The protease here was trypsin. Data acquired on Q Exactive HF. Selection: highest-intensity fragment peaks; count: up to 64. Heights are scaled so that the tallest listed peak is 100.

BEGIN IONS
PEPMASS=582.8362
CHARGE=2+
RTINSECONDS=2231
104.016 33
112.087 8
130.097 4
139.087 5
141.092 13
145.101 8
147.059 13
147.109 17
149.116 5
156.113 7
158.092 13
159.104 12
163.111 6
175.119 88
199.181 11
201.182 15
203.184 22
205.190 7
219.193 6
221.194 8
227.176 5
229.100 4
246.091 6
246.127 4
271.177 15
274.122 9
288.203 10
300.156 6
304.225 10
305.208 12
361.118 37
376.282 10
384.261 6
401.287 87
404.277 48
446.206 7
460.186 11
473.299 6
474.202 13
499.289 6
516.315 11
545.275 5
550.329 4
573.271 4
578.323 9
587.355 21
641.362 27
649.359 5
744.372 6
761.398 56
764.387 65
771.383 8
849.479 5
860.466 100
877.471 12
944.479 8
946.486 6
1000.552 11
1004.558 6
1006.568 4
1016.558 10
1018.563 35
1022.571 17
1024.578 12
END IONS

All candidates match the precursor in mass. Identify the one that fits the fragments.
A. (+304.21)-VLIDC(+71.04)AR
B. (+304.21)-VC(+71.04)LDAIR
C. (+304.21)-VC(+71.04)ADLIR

The answer is C, (+304.21)-VC(+71.04)ADLIR. Matched b and y fragment ions: 3 for A, 7 for B and 11 for C.

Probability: 90%
Annotated peaks: [(175.119, "y1"), (288.203, "y2"), (401.287, "y3"), (516.315, "y4"), (587.355, "y5"), (761.398, "y6"), (404.277, "b1"), (578.323, "b2"), (649.359, "b3"), (764.387, "b4"), (877.471, "b5"), (158.092, "y1-NH3"), (271.177, "y2-NH3"), (384.261, "y3-NH3"), (499.289, "y4-NH3"), (744.372, "y6-NH3"), (376.282, "a1"), (550.329, "a2"), (849.479, "a5"), (199.181, "LI-CO internal"), (227.176, "LI internal"), (246.091, "C(+71.04)A internal"), (300.156, "ADL internal"), (361.118, "C(+71.04)AD internal"), (474.202, "C(+71.04)ADL internal"), (112.087, "imm. R-NH3")]